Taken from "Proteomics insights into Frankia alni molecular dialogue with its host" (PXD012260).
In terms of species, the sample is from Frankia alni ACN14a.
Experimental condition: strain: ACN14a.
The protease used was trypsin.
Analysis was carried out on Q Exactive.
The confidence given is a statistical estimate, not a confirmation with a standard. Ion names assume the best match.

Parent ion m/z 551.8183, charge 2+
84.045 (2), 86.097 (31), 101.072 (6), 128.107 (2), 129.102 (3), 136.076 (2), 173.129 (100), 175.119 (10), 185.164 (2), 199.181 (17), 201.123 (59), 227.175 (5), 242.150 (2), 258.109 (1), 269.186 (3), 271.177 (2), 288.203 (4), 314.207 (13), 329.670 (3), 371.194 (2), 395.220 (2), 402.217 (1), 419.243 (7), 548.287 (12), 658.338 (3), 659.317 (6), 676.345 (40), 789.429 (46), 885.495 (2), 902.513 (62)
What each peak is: y1+ +R = 175.119; y2+ +I = 288.203; y3+ +M = 419.243; y4+ +E = 548.287; y5+ +Q = 676.345; y6+ +I = 789.429; y6++ = 395.220; y7+ +I = 902.513; b2+ +TV = 201.123; b3+ +I = 314.207; y2-NH3+ = 271.177; y3-NH3+ = 402.217; y5-H2O+ = 658.338; y5-NH3+ = 659.317; y5-H2O++ = 329.670; y7-NH3+ = 885.495; a2+ = 173.129; int. II-CO = 199.181; int. II = 227.175; int. IQ = 242.150; int. QE = 258.109; int. IQE = 371.194; imm. E-H2O = 84.045; imm. L/I = 86.097; imm. Q = 101.072
Assignment: TVIIQEMIR - almost certain
Molecular formula: C48H87N13O14S | Calculated mass: 1101.6216 Da | Mass error: +0.4 ppm | Bond coverage: 7 of 8 | Taxon: Frankia alni | Order not fixed by the main ion series: T1-V2